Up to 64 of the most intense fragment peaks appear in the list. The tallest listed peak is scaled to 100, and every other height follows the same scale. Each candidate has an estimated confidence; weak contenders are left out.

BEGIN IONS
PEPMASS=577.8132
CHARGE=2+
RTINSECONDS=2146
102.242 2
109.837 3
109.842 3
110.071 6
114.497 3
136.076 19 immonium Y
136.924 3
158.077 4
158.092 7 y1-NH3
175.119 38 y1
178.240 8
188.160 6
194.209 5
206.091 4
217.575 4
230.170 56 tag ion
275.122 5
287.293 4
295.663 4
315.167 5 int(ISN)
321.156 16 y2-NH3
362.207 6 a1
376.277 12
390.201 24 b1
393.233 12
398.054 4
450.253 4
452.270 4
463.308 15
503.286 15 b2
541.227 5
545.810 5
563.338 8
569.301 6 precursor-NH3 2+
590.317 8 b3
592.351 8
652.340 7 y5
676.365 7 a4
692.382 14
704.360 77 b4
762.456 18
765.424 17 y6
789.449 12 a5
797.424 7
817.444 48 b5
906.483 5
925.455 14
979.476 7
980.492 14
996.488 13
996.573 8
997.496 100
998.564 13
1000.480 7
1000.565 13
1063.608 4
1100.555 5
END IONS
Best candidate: (tmt)-C(cam)ISNIYR, probability 0.99
Modified residues: a TMT 6/10/11-plex tag on the N-terminus and carbamidomethylation on C1
Formula: C47[13C]4H84N13[15N]O14S
Share of listed intensity explained: 49%
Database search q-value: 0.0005
Protein match: EGF-like domain-containing protein (LRP2, A0ABI8A380)
Position in protein: 1198-1204
Measured neutral mass: 1153.612 Da
Residues whose order the peaks leave open: none

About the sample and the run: The specimen is from Felis catus. The sample: material: kidney medulla. Cleavage enzyme: trypsin. Measured on Orbitrap Fusion Lumos.